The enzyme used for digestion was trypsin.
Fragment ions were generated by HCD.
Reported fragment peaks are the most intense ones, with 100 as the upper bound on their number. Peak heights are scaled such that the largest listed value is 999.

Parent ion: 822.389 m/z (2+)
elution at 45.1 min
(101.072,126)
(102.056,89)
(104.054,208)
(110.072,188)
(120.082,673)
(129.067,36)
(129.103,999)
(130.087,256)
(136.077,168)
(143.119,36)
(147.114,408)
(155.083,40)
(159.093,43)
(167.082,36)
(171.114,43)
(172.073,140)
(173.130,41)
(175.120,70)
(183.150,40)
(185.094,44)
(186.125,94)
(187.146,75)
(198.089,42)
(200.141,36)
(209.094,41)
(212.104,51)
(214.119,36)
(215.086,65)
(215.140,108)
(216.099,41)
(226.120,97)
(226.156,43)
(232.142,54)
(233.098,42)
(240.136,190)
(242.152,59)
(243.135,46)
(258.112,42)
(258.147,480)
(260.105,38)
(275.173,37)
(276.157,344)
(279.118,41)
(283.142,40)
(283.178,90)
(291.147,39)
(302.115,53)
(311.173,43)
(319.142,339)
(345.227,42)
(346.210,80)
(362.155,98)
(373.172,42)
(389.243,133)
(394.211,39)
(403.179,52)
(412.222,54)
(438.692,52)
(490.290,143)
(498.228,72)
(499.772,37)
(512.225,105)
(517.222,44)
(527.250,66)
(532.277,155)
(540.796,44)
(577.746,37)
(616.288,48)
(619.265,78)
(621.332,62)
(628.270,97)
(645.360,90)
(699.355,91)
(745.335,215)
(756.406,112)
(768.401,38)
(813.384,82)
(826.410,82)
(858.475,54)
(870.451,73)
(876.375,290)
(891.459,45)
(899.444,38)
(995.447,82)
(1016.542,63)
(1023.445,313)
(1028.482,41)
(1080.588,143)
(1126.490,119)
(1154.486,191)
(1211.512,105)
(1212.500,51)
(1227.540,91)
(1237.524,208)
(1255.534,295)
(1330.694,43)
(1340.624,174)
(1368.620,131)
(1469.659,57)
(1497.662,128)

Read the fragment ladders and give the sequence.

The precursor ion (m/z 822.389, charge 2+) has a neutral mass of 1642.763 Da.

Take water plus a proton (19.018) as the start and read the y series from the C-terminus:
y1 147.114: +128.096 = K
y2 276.157: +129.043 = E
y3 389.243: +113.086 = L/I
y4 490.290: +101.047 = T
y5 621.332: +131.042 = M
y6 768.401: +147.069 = F
y7 899.444: +131.043 = M
y8 1028.482: +129.038 = E
From the last y ion up to MH+: 615.29 = a stretch that the mass alone does not identify

b-ion ladder, read starting at the N-terminus, from a single proton (1.007):
b? 403.179: +402.172 = a stretch that the mass alone does not identify
b? 517.222: +114.043 = N
b? 616.288: +99.066 = V
b? 745.335: +129.047 = E
b? 876.375: +131.040 = M
b? 1023.445: +147.070 = F
b? 1154.486: +131.041 = M
b? 1255.534: +101.048 = T
b? 1368.620: +113.086 = L/I
b? 1497.662: +129.042 = E
Delta (MH+ - H2O - last b): 128.10 = K

Combined: [gap 402.172]NVEMFMTLEK. These steps give only the mass of each gap. Read L as L or I.

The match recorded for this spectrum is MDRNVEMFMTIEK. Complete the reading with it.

MDR weighs 402.169, for the gap of 402.172.
Total: 1642.752 Da calculated, 1642.763 Da from the precursor.

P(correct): 0.99
Assigned peaks:
imm(E) 102.056
imm(M) 104.054
imm(F) 120.082
y_1-18 129.103
y_1-17 130.087
y_1 147.114
internal-NV-28 186.125
internal-TI-28 187.146
internal-NV 214.119
internal-MT-18 215.086
internal-TI 215.140
internal-MT 233.098
internal-IE 243.135
y_2-18 258.147
y_2 276.157
internal-MF 279.118
b_6(2+) 373.172
y_3 389.243
b_3 403.179
b_7(2+) 438.692
y_4 490.290
b_8(2+) 512.225
b_4 517.222
b_9(2+) 577.746
b_5 616.288
b_10-18(2+) 619.265
y_5 621.332
b_10(2+) 628.270
y_11(2+) 699.355
b_6 745.335
y_6 768.401
prec-18(2+) 813.384
b_7 876.375
y_7 899.444
a_8 995.447
b_8 1023.445
y_8 1028.482
a_9 1126.490
b_9 1154.486
a_10 1227.540
b_10-18 1237.524
b_10 1255.534
a_11 1340.624
b_11 1368.620
a_12 1469.659
b_12 1497.662